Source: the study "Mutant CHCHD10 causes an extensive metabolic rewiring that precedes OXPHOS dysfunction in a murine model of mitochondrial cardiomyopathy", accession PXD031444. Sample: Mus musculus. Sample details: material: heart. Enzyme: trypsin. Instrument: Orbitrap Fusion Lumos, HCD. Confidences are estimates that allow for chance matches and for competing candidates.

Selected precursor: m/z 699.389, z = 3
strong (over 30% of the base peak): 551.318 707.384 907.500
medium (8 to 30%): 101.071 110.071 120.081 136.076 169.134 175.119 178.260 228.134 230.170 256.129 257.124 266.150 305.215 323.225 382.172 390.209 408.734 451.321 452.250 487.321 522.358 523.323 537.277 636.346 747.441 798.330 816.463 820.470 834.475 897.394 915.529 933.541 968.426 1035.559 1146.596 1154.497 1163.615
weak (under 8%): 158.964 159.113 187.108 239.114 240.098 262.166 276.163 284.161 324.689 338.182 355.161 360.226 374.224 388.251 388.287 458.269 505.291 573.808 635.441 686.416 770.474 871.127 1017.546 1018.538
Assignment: (tmtpro)-M(ox)VPVSVQQSLAVFSQR - almost certain
Mods: a TMTpro tag on the N-terminus and oxidation on M1; Chemical formula: C86[13C]7H155N23[15N]2O27S; Explained intensity: 65%; Backbone bonds with an ion: 13 of 15; Organism: Mus musculus; Residues whose order the peaks leave open: P3-V4, S14-Q15
Identified fragments: Q immonium (101.071), F immonium (120.081), int VS-28 (159.113), y1 (175.119), int VS (187.108), int VQ (228.134), int QQ (257.124), int PVS-18 (266.150), int PVS (284.161), tag ion (305.215), y3 (390.209), b1 (452.250), b2-64 (487.321), a2 (523.323), y4 (537.277), b2 (551.318), y5 (636.346), y6 (707.384), b4 (747.441), b5-64 (770.474), b5-18 (816.463), y7 (820.470), b5 (834.475), y8 (907.500), b6-18 (915.529), b6 (933.541), y9-18 (1017.546), y9-17 (1018.538), y9 (1035.559), y10-17 (1146.596), y10 (1163.615)